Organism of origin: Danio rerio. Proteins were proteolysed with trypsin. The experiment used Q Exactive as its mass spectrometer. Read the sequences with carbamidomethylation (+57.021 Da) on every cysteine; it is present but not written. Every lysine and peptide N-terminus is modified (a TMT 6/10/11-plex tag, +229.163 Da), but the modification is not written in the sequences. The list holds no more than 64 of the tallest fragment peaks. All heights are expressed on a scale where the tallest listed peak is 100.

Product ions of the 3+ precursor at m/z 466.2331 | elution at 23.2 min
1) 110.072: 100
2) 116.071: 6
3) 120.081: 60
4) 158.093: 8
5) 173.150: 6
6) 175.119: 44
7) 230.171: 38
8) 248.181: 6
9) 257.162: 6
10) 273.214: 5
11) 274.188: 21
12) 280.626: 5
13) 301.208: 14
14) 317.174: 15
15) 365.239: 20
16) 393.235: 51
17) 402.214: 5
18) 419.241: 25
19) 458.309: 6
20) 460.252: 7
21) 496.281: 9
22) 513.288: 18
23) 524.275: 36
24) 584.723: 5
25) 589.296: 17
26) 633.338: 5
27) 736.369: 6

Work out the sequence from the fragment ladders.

Since the precursor at m/z 466.2331 has charge 3+, its neutral mass is 1395.677 Da.

The y ladder begins at 19.018 (water plus a proton) and is read from the C-terminus:
y1 175.119: +156.101 = R
y2 274.188: +99.069 = V
y ion 460.252: +186.064 = a gap that fits W, or A + D, or E + G (order open)
y ion 589.296: +129.044 = E
y ion 736.369: +147.073 = F
Interval from the last y ion to the full peptide (MH+): 660.32 = residues left unassigned

b-ion series, N-terminus onward, starting at 1.007 (a proton):
b1 393.235: +392.228 = Y with the terminal +229.16
b2 524.275: +131.040 = M

Given the precursor mass, the b ion at 524.275 and the y ion at 736.369 break bonds that are 137.05 apart: H

Result: YMHFE<186.064>VR, incomplete where a mass is shown.

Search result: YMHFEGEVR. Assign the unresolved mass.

- GE: calculated 186.064, observed 186.064
Its calculated mass is 1395.681 Da, and the precursor gives 1395.677.

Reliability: 99%
Assignments: immonium H 110.072 | immonium F 120.081 | b1+ 393.235 | y1+ 175.119 | intact tag 230.171 | b2+ 524.275 | y2+ 274.188 | a1+ 365.239 | y5+ 589.296 | a2+ 496.281 | y1-NH3+ 158.093 | y4+ 460.252 | y2-NH3+ 257.162 | y6+ 736.369 | a3+ 633.338